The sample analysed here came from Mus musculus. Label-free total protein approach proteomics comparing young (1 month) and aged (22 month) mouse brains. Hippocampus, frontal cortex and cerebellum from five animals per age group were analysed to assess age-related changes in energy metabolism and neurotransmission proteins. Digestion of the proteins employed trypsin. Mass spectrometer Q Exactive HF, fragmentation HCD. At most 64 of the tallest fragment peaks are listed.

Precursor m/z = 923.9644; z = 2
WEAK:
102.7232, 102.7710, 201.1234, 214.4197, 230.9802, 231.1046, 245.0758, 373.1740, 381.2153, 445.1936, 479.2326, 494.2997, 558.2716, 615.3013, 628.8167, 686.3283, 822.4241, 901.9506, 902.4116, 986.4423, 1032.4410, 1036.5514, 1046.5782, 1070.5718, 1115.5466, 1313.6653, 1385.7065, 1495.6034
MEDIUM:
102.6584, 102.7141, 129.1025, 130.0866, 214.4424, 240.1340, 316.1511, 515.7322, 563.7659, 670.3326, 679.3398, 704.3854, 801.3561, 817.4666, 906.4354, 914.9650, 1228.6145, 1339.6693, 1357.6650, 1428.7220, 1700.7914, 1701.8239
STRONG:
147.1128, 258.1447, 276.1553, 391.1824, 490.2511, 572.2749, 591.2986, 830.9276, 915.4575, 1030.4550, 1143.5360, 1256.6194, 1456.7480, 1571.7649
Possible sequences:
* ADNQTRDTQLITVDEK	confident
Modifications: none
Molecular formula: C75H127N23O31
Error: +4.0 ppm
Share of listed intensity explained: 83%
Bonds covered: 10 of 15
Observed mass: 1845.914 Da
Specificity: one end was not made by the enzyme
Order not shown by the fragments: A1-D2, N3-R6, T8-Q9
Marked peaks: 129.1025 -> y1-H2O | 130.0866 -> y1-NH3 | 147.1128 -> y1 | 201.1234 -> int TV | 245.0758 -> int DE | 258.1447 -> y2-H2O | 276.1553 -> y2 | 316.1511 -> int TVD | 373.1740 -> y3-H2O | 391.1824 -> y3 | 445.1936 -> int TVDE | 490.2511 -> y4 | 515.7322 -> b9++ | 563.7659 -> b10-NH3++ | 572.2749 -> b10++ | 591.2986 -> y5 | 628.8167 -> b11++ | 670.3326 -> b12-H2O++ | 679.3398 -> b12++ | 686.3283 -> b6 | 704.3854 -> y6 | 801.3561 -> b7 | 817.4666 -> y7 | 822.4241 -> y14-NH3++ | 830.9276 -> y14++ | 914.9650 -> precursor-H2O++ | 915.4575 -> precursor-NH3++ | 1030.4550 -> b9 | 1046.5782 -> y9 | 1115.5466 -> a10 | 1143.5360 -> b10 | 1256.6194 -> b11 | 1339.6693 -> b12-H2O | 1357.6650 -> b12 | 1456.7480 -> b13 | 1571.7649 -> b14 | 1700.7914 -> b15